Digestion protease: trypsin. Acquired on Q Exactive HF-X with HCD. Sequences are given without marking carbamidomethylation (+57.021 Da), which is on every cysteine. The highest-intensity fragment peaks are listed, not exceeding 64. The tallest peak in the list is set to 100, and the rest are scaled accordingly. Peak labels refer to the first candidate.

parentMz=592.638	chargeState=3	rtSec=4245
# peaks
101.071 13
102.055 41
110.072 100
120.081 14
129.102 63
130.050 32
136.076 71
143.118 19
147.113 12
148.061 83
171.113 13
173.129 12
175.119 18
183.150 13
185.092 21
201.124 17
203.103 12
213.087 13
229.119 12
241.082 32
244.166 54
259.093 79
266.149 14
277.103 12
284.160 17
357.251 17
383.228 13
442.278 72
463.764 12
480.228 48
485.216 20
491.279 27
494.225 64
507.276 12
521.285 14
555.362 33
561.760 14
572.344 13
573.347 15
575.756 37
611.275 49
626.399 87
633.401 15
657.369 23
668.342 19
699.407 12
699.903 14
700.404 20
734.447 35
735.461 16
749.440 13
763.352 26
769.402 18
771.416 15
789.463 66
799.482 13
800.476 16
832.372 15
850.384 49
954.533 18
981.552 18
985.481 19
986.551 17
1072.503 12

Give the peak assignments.
y1 at 175.119; y4 at 442.278; y5 at 555.362; y6 at 626.399; y7 at 789.463; y8(2+) at 463.764; y9(2+) at 507.276; b5 at 763.352; b6 at 850.384; b7(2+) at 494.225; b8(2+) at 575.756; b9(2+) at 611.275; b6-H2O at 832.372; b7-H2O(2+) at 485.216; internal LG-CO at 143.118; internal LG at 171.113; immonium Q at 101.071; immonium E at 102.055; immonium H at 110.072; immonium Y at 136.076

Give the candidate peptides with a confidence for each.
RQWYESHYALPLGR (confidence 0.99)